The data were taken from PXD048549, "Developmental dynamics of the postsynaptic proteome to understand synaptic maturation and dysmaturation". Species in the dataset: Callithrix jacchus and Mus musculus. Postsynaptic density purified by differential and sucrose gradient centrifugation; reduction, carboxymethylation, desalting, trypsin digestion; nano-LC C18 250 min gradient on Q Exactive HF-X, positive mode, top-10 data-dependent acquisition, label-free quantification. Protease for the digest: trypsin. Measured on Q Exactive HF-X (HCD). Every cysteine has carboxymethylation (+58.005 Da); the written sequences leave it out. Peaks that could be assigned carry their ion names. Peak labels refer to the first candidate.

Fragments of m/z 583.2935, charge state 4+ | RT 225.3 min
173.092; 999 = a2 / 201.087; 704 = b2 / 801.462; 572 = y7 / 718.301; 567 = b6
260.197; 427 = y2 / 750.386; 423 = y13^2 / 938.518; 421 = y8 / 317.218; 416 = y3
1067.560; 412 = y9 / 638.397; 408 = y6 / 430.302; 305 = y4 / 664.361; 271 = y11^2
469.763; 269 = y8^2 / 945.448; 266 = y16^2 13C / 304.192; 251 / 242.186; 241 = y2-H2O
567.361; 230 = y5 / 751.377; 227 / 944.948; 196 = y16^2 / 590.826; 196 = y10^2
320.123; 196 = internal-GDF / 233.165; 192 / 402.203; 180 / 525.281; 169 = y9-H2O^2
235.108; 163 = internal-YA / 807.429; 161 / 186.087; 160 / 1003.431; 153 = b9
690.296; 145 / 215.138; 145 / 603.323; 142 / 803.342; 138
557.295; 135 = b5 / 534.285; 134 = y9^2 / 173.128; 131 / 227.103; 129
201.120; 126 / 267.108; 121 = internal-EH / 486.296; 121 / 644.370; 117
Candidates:
  AELKDCLGDFIEHYAHLGLK - confident, 99%
PTMs: only the fixed ones; Elemental formula: C105H160N26O32S; Theoretical neutral mass: 2329.1413 Da; Backbone bonds with an ion: 15 of 19; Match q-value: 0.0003; Peptide ends: one end was not made by the enzyme